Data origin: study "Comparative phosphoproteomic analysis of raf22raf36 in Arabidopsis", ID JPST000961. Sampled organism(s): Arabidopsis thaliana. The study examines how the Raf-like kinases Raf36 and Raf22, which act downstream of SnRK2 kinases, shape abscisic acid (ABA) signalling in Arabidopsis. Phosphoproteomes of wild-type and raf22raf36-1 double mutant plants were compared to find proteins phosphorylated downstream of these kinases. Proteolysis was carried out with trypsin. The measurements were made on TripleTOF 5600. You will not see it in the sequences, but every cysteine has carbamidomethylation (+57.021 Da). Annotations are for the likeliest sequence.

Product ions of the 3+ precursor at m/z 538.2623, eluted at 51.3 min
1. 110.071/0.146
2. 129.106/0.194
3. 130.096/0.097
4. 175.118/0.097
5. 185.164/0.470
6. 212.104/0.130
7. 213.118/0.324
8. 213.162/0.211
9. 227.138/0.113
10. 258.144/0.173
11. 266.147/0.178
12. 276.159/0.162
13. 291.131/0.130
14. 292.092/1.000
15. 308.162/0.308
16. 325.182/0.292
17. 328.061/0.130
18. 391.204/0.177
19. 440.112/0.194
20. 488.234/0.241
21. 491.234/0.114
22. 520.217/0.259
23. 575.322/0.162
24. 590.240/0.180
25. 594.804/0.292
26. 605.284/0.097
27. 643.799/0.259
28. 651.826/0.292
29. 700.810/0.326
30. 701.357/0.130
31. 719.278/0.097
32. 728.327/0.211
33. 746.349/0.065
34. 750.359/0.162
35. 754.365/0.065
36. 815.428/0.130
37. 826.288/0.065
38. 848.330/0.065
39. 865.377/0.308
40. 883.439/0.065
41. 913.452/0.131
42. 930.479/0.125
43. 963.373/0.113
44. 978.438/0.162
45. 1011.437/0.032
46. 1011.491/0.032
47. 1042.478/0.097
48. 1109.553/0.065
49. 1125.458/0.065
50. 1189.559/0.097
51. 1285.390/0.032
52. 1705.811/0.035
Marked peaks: 276.16 = y2+ +EK | 488.23 = y4+ +PD | 826.29 = y7+ +GS(+79.97)N | 963.37 = y8+ +H | 1189.56 = y10+ +LL | 643.80 = y11++ +P | 700.81 = y12++ +N | 750.36 = y13++ +V | 213.16 = b2+ +LV | 1011.49 = b9+ | 258.14 = y2-H2O+ | 728.33 = y7-H3PO4+ | 865.38 = y8-H3PO4+ | 594.80 = y11-H3PO4++ | 651.83 = y12-H3PO4++ | 701.36 = y13-H3PO4++ | 185.16 = a2+ | 110.07 = Imm-H
Top candidate: LVNPLLHGS(+79.97)NPDEK (prob. 99%)
Monoisotopic mass: 1611.7658 Da
Mass error: -0.4 ppm
Share of listed intensity explained: 41%
Order not fixed by the main ion series: G8-S9, P11-D12, E13-K14